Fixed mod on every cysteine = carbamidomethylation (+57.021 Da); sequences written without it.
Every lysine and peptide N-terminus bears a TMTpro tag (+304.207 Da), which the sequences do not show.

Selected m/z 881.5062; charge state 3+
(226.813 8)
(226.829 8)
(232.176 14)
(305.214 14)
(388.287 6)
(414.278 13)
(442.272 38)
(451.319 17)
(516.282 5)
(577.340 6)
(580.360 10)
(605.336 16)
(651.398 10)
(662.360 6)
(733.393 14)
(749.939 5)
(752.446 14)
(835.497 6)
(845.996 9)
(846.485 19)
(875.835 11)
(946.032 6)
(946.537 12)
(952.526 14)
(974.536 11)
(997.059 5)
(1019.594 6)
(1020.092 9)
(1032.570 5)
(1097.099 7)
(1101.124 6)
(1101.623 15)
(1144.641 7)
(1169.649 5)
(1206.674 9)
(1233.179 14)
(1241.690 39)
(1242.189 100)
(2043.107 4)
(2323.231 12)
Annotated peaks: y1 +K at 451.32, y2 +E at 580.36, y3 +A at 651.40, y4 +T at 752.45, y6 +AE at 952.53, y8^2 +NK at 749.94, y14^2 at 1019.59, y15^2 +Y at 1101.12, b1 +H at 442.27, b2 +Y at 605.34, b3 +G at 662.36, b4 +A at 733.39, b5 +L at 846.49, b6 +Q at 974.54, b7^2 +G at 516.28, b8 +L at 1144.64, b10^2 +NK at 846.00, b12^2 +AE at 946.03, a1 at 414.28, a2 at 577.34, a6 at 946.54, parent-NH3^3 at 875.84, intact tag at 305.21, y14^2 isotope at 1020.09, y15^2 isotope at 1101.62
Interpretation: HYGALQGLNKAETAEK (99%)
PTMs: only the fixed ones; Formula: C99[13C]21H195N25[15N]6O34; Calculated mass: 2641.5009 Da; Intensity explained: 55%; Cleavages seen: 13 of 15; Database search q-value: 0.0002; Observed mass: 2641.497 Da

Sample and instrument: Proteins were digested with trypsin. The spectra were recorded on Orbitrap Fusion Lumos.